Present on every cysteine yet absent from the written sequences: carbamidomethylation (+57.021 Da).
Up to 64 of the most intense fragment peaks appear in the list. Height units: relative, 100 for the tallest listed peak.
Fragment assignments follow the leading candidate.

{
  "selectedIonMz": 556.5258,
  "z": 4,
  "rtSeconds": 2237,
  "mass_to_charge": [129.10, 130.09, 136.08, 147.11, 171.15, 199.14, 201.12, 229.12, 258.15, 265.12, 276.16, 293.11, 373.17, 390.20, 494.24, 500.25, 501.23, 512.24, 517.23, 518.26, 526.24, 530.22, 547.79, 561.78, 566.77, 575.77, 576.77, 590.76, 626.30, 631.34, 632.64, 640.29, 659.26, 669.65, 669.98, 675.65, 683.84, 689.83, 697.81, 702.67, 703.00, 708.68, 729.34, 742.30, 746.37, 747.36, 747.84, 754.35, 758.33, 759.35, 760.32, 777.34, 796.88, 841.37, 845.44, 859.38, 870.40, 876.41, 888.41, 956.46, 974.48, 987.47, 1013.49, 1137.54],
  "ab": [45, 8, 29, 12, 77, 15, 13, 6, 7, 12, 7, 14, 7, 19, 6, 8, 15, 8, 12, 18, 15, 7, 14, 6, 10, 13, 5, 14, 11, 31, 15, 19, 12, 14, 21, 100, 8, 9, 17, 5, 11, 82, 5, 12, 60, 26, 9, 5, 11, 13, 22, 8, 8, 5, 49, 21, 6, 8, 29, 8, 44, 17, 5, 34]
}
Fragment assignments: 147.11 -> y1 +K, 276.16 -> y2 +E, 390.20 -> y3 +N, 518.26 -> y4 +Q, 631.34 -> y5 +L, 746.37 -> y6 +D, 845.44 -> y7 +V, 974.48 -> y8 +E, 1137.54 -> y9 +Y, 683.84 -> y11++ +TK, 632.64 -> y15+++, 675.65 -> y16+++ +E, 708.68 -> y17+++ +V, 199.14 -> b2 +VV, 689.83 -> b11++, 796.88 -> b13++ +VD, 129.10 -> y1-H2O, 130.09 -> y1-NH3, 258.15 -> y2-H2O, 373.17 -> y3-NH3, 500.25 -> y4-H2O, 501.23 -> y4-NH3, 729.34 -> y6-NH3, 956.46 -> y8-H2O, 171.15 -> a2, 201.12 -> VE-CO internal, 229.12 -> VE internal, 265.12 -> YE-CO internal, 293.11 -> YE internal, 530.22 -> EERD internal, 136.08 -> Y immonium
Interpretation: VVEERDETKYEVDLQNEK
Estimated confidence: 0.99
Chemical formula: C94H151N25O37
Calculated mass: 2222.0703 Da
Matched intensity: 65%
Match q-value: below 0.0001
Order taken from the database: E4-E7, T8-K9

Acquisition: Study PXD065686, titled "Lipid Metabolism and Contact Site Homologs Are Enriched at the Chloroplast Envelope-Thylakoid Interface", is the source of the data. Organism of origin: Lathyrus oleraceus. Sample details: material: chloroplast membrane fraction; extract: sucrose gradient membrane fraction, in-gel tryptic digest. The proteins were cleaved with trypsin. Spectra from Orbitrap Eclipse.